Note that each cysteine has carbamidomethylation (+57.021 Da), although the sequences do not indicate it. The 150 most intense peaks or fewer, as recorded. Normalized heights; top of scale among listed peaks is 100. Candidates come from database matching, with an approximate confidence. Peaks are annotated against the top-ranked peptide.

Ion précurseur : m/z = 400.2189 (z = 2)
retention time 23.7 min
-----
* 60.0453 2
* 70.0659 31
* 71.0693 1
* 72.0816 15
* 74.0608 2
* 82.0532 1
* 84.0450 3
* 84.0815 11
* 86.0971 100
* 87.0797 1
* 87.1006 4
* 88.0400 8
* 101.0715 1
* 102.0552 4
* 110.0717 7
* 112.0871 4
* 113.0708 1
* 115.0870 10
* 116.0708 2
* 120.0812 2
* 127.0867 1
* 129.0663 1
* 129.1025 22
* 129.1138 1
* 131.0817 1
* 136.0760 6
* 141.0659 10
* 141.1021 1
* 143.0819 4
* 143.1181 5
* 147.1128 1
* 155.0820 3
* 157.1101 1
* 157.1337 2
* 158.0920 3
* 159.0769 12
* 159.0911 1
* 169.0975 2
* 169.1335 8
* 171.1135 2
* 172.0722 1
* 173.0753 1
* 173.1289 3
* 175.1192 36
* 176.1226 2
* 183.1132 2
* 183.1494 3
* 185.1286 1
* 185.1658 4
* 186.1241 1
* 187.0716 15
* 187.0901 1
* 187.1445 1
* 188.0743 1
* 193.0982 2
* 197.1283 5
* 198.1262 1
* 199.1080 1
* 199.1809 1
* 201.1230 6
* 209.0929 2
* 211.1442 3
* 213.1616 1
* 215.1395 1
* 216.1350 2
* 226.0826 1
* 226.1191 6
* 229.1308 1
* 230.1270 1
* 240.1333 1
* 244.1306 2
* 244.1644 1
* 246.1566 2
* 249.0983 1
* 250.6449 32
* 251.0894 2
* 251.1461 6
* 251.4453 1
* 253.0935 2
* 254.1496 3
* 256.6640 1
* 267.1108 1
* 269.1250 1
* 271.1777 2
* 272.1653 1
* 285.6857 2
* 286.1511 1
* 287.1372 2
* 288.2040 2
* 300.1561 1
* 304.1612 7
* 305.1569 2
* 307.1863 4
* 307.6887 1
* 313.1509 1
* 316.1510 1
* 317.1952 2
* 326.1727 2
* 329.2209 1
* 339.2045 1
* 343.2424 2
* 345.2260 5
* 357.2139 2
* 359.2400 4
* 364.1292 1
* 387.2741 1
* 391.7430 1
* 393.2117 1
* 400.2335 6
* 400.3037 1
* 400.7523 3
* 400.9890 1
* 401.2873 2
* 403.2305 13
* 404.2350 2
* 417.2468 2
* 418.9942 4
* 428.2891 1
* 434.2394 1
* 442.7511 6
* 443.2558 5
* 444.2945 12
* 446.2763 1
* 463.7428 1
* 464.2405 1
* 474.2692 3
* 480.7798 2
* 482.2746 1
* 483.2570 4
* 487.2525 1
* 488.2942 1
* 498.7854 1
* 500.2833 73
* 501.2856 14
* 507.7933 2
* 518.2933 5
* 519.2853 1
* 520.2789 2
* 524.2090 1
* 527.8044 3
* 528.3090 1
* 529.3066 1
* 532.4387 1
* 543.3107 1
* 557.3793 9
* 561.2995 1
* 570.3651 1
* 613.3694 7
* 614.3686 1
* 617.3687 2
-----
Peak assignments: 175.1192 (y1 +R) | 304.1612 (y2 +E) | 403.2305 (y3 +V) | 500.2833 (y4 +P) | 250.6449 (y4++) | 613.3694 (y5 +L) | 307.1863 (y5++) | 187.0716 (b2 +AD) | 300.1561 (b3 +L) | 157.1101 (y1-H2O) | 158.0920 (y1-NH3) | 286.1511 (y2-H2O) | 287.1372 (y2-NH3) | 482.2746 (y4-H2O) | 483.2570 (y4-NH3) | 159.0769 (a2) | 169.1335 (internal PV-CO) | 183.1494 (internal LP-CO) | 197.1283 (internal PV) | 211.1442 (internal LP) | 326.1727 (internal DLP) | 70.0659 (immonium P) | 72.0816 (immonium V) | 84.0450 (immonium E-H2O) | 86.0971 (immonium L/I) | 88.0400 (immonium D) | 102.0552 (immonium E) | 112.0871 (immonium R-NH3) | 129.1138 (immonium R) | 71.0693 (immonium P isotope) | 87.1006 (immonium L/I isotope) | 176.1226 (y1 isotope) | 188.0743 (b2 isotope) | 251.1461 (y4++ isotope) | 307.6887 (y5++ isotope) | 404.2350 (y3 isotope) | 501.2856 (y4 isotope) | 614.3686 (y5 isotope)
Proposed sequence: ADLPVER, probability 0.99
Formula: C34H58N10O12; Cleavages seen: 5 of 6; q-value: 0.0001; Source protein: Thymidine phosphorylase (deoA, Q0RRG3); Location: 136-142; Precursor neutral mass: 798.423 Da; Order not shown by the fragments: A1-D2
Apparently also in the isolation window: AAEHDLSDAIR/3 at m/z 399.87, with 143.0819 (b2) | 288.2040 (y2) | 359.2400 (y3) | 474.2692 (y4) | 524.2090 (b5) | 561.2995 (y5)

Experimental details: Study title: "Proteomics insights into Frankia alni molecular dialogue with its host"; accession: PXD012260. Sample from Frankia alni ACN14a. Digestion enzyme: trypsin. Recorded on Q Exactive.